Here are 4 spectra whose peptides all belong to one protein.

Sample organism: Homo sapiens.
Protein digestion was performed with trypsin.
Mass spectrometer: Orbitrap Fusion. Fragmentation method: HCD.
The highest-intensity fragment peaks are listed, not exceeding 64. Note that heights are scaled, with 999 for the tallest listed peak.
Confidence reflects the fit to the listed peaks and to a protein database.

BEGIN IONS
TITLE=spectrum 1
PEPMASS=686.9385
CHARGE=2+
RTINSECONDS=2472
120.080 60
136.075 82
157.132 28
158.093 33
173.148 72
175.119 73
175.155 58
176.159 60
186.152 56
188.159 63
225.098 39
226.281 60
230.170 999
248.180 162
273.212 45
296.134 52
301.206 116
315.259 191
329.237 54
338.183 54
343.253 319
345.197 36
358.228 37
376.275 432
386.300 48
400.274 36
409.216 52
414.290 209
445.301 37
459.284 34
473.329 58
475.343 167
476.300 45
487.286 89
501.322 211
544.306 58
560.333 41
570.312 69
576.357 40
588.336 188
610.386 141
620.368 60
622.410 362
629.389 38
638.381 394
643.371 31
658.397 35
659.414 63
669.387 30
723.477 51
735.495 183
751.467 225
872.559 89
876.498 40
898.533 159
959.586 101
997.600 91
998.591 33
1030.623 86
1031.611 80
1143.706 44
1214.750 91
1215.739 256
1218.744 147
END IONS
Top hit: [TMT6plex]-LASHIFVK[TMT6plex]
How sure: 99%
Next best: none in contention
Fragment annotation:
ion	m/z
immonium F	120.080
int SH	225.098
whole tag	230.170
int ASH	296.134
a1	315.259
int SHI	338.183
b1	343.253
y1	376.275
a2	386.300
int ASHI	409.216
b2	414.290
a3	473.329
y2	475.343
b3	501.322
a4	610.386
b4-H2O	620.368
y3	622.410
b4	638.381
y4	735.495
b5	751.467
y5	872.559
b6	898.533
y6	959.586
b7	997.600
y7	1030.623

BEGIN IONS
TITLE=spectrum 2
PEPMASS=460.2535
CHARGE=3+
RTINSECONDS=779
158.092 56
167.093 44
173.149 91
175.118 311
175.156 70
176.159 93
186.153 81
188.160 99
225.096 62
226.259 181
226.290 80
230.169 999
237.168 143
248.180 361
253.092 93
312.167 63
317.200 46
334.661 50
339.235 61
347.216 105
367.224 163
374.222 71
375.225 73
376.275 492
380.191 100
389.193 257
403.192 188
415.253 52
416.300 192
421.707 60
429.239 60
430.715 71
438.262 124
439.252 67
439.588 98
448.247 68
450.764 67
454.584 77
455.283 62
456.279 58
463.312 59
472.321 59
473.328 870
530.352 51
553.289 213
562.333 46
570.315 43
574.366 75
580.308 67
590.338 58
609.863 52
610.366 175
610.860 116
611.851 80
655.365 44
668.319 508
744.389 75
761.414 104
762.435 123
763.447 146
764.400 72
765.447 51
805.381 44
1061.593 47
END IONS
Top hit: [TMT6plex]-HADDHTPK[TMT6plex]
How sure: 99%
Next best: none in contention
Fragment annotation:
ion	m/z
whole tag	230.169
y2²⁺	237.168
b4²⁺	334.661
a1	339.235
y4-H2O²⁺	347.216
b1	367.224
y1	376.275
b5²⁺	403.192
b2	438.262
precursor-NH3³⁺	454.584
y2	473.328
b3	553.289
y3	574.366
b4	668.319
b5	805.381

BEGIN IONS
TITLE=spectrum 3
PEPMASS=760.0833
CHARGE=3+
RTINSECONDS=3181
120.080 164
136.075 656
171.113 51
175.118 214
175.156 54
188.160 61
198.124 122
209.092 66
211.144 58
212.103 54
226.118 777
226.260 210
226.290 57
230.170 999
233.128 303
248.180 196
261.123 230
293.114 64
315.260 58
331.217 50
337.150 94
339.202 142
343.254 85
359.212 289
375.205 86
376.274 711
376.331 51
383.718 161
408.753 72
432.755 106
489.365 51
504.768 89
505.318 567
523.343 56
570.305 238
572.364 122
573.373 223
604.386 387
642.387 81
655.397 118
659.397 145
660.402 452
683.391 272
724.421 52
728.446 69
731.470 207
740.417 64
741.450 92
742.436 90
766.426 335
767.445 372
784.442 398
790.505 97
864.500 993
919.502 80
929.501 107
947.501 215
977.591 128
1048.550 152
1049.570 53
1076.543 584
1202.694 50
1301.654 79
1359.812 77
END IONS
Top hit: [TMT6plex]-EPNLTYEPQLPYVEK[TMT6plex]
How sure: 99%
Next best: none in contention
Fragment annotation:
ion	m/z
immonium Y	136.075
int PQ-CO	198.124
int LP	211.144
int PN	212.103
int PQ	226.118
whole tag	230.170
int PY-CO	233.128
int PY	261.123
int YE	293.114
a1	331.217
int PQL	339.202
b1	359.212
y1	376.274
y5²⁺	432.755
y2	505.318
b3	570.305
y3	604.386
a4	655.397
b4	683.391
b5-H2O	766.426
y4	767.445
b5	784.442
y5	864.500
a6	919.502
b6	947.501
y6	977.591
a7	1048.550
b7	1076.543
y8	1202.694
b9	1301.654

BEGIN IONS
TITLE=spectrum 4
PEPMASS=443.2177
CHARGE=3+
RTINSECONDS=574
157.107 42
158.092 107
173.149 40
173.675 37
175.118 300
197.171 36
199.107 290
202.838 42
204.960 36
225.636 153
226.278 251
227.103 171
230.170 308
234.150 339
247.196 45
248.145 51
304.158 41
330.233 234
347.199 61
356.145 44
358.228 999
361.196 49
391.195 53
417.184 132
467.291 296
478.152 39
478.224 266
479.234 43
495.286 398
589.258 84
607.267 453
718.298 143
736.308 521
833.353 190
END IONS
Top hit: [TMT6plex]-QHPEESSER
How sure: 99%
Next best: none in contention
Fragment annotation:
ion	m/z
y1-H2O	157.107
y1-NH3	158.092
y1	175.118
int PE-CO	199.107
int PE	227.103
whole tag	230.170
b2²⁺	248.145
y2	304.158
a1	330.233
int PEE	356.145
b1	358.228
b4²⁺	361.196
y3	391.195
y7²⁺	417.184
a2	467.291
y4	478.224
b2	495.286
y5-H2O	589.258
y5	607.267
y6-H2O	718.298
y6	736.308
y7	833.353

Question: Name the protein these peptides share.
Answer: Tight junction protein 1 (TJP1, Q07157).